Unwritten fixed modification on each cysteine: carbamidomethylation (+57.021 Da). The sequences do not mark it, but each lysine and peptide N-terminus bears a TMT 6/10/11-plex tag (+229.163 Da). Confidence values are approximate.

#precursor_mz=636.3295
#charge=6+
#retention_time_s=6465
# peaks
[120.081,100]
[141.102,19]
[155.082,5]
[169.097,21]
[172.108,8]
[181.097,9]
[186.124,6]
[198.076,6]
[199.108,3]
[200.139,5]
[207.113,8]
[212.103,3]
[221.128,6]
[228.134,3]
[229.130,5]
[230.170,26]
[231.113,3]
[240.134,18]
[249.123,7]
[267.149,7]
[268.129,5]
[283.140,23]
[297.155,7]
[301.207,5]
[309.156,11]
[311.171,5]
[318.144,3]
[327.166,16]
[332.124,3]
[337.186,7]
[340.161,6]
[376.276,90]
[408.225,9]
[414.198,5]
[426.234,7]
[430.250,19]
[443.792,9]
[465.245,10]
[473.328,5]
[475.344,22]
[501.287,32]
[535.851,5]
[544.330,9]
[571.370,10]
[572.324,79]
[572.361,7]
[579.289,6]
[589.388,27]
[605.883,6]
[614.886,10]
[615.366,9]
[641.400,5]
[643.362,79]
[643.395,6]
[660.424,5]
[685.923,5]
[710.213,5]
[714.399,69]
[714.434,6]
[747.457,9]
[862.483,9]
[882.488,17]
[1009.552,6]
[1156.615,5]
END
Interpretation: AEAAAAPAPAAGPGQMSFTFASPTQVFFDSANVK - fairly high
Modifications: only the fixed ones
Monoisotopic mass: 3811.9285 Da
Precursor mass error: +1.3 ppm
Explained intensity: 87%
Cleavages seen: 15 of 33
Specificity: one end was not made by the enzyme
Residues the ladder does not order: P7-A8, P9-V26
Fragment assignments:
376.276 y1
475.344 y2
589.388 y3
660.424 y4
747.457 y5
862.483 y6
1009.552 y7
1156.615 y8
301.207 b1
430.250 b2
501.287 b3
572.324 b4
643.362 b5
714.399 b6
882.488 b8
572.361 y3-17
643.395 y4-17
544.330 a4
615.366 a5
141.102 internal AP-28
155.082 internal GP
169.097 internal AP
181.097 internal PT-18
199.108 internal PT
200.139 internal QV-28
212.103 internal GPG
221.128 internal FT-28
228.134 internal QV
231.113 internal FT-18
240.134 internal AAP
249.123 internal FT
283.140 internal PGQ
297.155 internal PAAG
309.156 internal PTQ-18
311.171 internal AAAP
327.166 internal PTQ
337.186 internal APAP
340.161 internal GPGQ
408.225 internal PAPAA
414.198 internal SPTQ
426.234 internal PTQV
465.245 internal PAPAAG
120.081 imm F
230.170 whole tag

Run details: The sample comes from Mus musculus. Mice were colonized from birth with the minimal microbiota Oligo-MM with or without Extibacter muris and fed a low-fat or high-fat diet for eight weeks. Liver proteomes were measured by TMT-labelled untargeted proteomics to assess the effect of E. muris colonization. Experimental condition: material: liver. Peptides were generated by digestion with trypsin. Instrument | Q Exactive HF.